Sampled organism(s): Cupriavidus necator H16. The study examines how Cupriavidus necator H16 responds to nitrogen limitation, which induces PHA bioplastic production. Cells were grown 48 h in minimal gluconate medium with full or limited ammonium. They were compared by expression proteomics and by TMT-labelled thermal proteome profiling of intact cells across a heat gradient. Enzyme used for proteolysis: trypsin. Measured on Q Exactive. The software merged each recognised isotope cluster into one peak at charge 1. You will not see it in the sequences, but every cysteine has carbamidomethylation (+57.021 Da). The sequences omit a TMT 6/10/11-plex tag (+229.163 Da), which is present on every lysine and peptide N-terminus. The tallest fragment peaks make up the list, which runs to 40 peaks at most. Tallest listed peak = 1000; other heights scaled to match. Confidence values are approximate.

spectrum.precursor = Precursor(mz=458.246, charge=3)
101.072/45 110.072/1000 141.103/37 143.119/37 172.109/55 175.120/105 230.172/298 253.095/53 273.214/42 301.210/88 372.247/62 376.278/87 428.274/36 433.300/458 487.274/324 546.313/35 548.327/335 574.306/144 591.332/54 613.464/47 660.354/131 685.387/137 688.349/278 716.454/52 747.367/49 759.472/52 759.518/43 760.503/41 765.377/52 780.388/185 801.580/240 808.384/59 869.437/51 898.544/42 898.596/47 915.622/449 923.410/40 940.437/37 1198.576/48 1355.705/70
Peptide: AADSNHDGK - 0.99
PTMs: only the fixed ones; Molecular formula: C51[13C]8H95N15[15N]2O20; Matched intensity: 67%; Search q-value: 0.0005; Species: Cupriavidus necator; Neutral mass: 1371.716 Da
Assignments:
101.072/45(?) 110.072/1000(imm H) 141.103/37(?) 143.119/37(?) 172.109/55(?) 175.120/105(?) 230.172/298(tag ion) 253.095/53(internal HD) 273.214/42(a1) 301.210/88(b1) 372.247/62(b2) 376.278/87(y1) 428.274/36(?) 433.300/458(y2) 487.274/324(b3) 546.313/35(a4) 548.327/335(y3) 574.306/144(b4) 591.332/54(?) 613.464/47(?) 660.354/131(a5) 685.387/137(y4) 688.349/278(b5) 716.454/52(?) 747.367/49(?) 759.472/52(?) 759.518/43(?) 760.503/41(?) 765.377/52(?) 780.388/185(?) 801.580/240(?) 808.384/59(b6-NH3) 869.437/51(y6-NH3) 898.544/42(?) 898.596/47(?) 915.622/449(?) 923.410/40(b7-NH3) 940.437/37(b7) 1198.576/48(?) 1355.705/70(?)